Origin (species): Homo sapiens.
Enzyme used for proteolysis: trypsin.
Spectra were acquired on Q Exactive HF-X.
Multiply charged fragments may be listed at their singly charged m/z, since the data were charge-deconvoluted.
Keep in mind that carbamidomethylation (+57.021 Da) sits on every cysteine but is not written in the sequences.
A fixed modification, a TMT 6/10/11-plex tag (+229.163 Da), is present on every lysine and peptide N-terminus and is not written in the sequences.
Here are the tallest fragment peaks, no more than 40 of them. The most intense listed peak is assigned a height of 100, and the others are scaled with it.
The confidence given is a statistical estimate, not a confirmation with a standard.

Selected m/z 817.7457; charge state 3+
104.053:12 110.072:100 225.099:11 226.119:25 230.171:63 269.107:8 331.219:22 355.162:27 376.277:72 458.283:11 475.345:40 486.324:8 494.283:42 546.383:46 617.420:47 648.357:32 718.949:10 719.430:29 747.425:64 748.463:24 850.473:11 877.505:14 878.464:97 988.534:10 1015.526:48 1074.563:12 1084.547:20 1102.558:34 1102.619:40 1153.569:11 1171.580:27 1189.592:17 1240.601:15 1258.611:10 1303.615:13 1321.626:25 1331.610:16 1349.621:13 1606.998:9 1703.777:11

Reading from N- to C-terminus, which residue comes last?
K, that is, lysine.

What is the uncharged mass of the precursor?
Subtract 1.00728 from the m/z and multiply the result by 3: 2450.215 Da.

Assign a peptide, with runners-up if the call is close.
TYPGVMHSSCPQEMAAVK (0.99)

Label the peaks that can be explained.
y1 376.277, y2 475.345, y3 546.383, y4 617.420, y5 748.463, y6 877.505, y8 1102.619, b1 331.219, b2 494.283, b4 648.357, b5 747.425, b6 878.464, b7 1015.526, b8 1102.558, b9 1189.592, b10 1349.621, b13 1703.777, y7-NH3 988.534, b8-H2O 1084.547, b9-H2O 1171.580, b10-H2O 1331.610, a5 719.430, a6 850.473, a8 1074.563, a10 1321.626, HS internal 225.099, PQ internal 226.119, MH internal 269.107, PQE internal 355.162, immonium M 104.053, immonium H 110.072, intact tag 230.171

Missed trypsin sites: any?
None present.

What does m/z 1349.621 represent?
Peak m/z 1349.621 -> b10: the first 10 residues (TYPGVMHSSC), charge 1+.